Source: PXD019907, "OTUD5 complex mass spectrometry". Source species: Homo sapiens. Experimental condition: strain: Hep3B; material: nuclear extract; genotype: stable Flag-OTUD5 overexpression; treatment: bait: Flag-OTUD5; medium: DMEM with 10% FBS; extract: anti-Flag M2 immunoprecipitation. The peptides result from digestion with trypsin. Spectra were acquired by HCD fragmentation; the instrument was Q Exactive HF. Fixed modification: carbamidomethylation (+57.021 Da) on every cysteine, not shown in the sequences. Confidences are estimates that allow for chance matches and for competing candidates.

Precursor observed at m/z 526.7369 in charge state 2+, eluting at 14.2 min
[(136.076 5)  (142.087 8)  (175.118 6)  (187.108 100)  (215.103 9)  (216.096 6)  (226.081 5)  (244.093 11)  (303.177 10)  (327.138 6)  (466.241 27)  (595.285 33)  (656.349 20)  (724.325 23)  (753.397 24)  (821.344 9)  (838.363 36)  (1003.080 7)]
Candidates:
#1 DVNEEYGAR (confidence 0.99)
Modified residues: none | Molecular formula: C43H65N13O18 | Theoretical neutral mass: 1051.4571 Da | Mass error: +2.1 ppm | Intensity explained: 82% | Backbone bonds with an ion: 6 of 8 | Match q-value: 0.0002 | Residues whose order the peaks leave open: D1-V2, G7-A8
Labelled peaks:
[(136.076 5) [imm. Y]  (142.087 8) [?]  (175.118 6) [y1]  (187.108 100) [a2]  (215.103 9) [b2]  (216.096 6) [internal NE-CO]  (226.081 5) [internal NE-H2O]  (244.093 11) [internal NE]  (303.177 10) [y3]  (327.138 6) [?]  (466.241 27) [y4]  (595.285 33) [y5]  (656.349 20) [?]  (724.325 23) [y6]  (753.397 24) [?]  (821.344 9) [y7-NH3]  (838.363 36) [y7]  (1003.080 7) [?]]